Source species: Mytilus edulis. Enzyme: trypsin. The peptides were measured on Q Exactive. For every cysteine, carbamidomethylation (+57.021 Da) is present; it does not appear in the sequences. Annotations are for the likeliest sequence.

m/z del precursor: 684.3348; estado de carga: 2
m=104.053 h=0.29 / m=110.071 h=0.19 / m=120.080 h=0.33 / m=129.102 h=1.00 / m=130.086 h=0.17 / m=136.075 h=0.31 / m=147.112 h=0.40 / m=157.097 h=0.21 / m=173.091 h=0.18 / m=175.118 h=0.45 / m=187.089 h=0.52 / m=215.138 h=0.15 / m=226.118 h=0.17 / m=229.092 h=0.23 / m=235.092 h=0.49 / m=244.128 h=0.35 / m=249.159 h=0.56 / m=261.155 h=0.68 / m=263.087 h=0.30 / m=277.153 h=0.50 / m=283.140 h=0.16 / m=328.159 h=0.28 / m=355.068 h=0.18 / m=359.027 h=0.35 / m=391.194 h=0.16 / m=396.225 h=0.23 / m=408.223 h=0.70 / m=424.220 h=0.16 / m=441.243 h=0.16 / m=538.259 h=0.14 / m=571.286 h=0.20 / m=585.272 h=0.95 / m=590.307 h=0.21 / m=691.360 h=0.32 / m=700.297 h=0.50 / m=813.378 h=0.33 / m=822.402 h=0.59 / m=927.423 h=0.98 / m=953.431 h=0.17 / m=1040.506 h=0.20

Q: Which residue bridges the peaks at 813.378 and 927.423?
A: A difference of 114.045 is observed; it matches asparagine (N), residue mass 114.043.

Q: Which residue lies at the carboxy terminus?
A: Arginine (R)

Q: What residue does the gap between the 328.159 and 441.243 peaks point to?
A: The step is 113.084; leucine or isoleucine (L/I) has residue mass 113.084 and matches it.

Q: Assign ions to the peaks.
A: 110.071 [imm(H)], 129.102 [a2], 157.097 [b2], 175.118 [y1], 229.092 [internal GGN], 328.159 [b4], 424.220 [b5-NH3], 441.243 [b5], 538.259 [b6-NH3], 585.272 [y5], 700.297 [y6], 813.378 [y7], 822.402 [b9-H2O], 927.423 [y8], 1040.506 [y9]

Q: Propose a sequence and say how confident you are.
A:
- VGGNINLN[Deamidated]GTHDR | 0.99

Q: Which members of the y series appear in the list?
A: y1, y5, y6, y7, y8 and y9.

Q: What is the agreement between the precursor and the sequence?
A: The error is -2.8 ppm relative to the theoretical m/z of 684.3367.

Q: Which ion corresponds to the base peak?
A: That's a2 at m/z 129.102, in other words the first 2 residues (VG), charge 1+, minus CO.

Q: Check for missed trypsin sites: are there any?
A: There are none.